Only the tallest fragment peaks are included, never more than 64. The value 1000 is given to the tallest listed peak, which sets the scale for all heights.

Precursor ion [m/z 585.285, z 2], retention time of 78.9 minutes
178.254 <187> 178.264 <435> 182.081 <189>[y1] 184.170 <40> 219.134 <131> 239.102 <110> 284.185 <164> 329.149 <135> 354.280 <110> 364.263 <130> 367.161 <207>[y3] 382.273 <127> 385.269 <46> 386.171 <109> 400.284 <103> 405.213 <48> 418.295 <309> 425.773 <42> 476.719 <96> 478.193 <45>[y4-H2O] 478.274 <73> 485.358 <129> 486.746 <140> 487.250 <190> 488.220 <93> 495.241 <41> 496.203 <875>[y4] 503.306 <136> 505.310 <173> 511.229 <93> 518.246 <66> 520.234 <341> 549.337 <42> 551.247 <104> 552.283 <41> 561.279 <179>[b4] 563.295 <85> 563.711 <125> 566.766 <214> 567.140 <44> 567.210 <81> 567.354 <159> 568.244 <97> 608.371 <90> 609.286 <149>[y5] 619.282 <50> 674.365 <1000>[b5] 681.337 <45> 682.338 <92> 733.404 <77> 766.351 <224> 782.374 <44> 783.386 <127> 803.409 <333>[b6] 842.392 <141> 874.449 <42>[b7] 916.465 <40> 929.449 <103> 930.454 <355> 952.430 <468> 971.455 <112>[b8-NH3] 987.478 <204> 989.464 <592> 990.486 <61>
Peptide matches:
#1 WFQVIEANY: 0.99
Mods: none
Elemental formula: C57H76N12O15
Calculated monoisotopic mass: 1168.5553 Da
Bond coverage: 5 of 8
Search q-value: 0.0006
Protein match: High affinity cAMP-specific and IBMX-insensitive 3',5'-cyclic phosphodiesterase 8B (PDE8B, O95263)
Position in protein: 600-608
Observed mass: 1168.555 Da

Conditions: The sample was sourced from Homo sapiens. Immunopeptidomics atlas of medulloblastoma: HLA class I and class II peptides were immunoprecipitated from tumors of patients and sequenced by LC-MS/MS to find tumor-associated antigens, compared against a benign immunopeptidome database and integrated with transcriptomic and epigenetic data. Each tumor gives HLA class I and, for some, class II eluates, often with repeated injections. Experimental condition: material: brain tumor tissue; clinical group: medulloblastoma; extract: HLA class I immunoprecipitation (W6/32). The peptides went into the measurement without being digested by a protease. Tandem mass spectra were obtained on Orbitrap Fusion Lumos by means of CID fragmentation.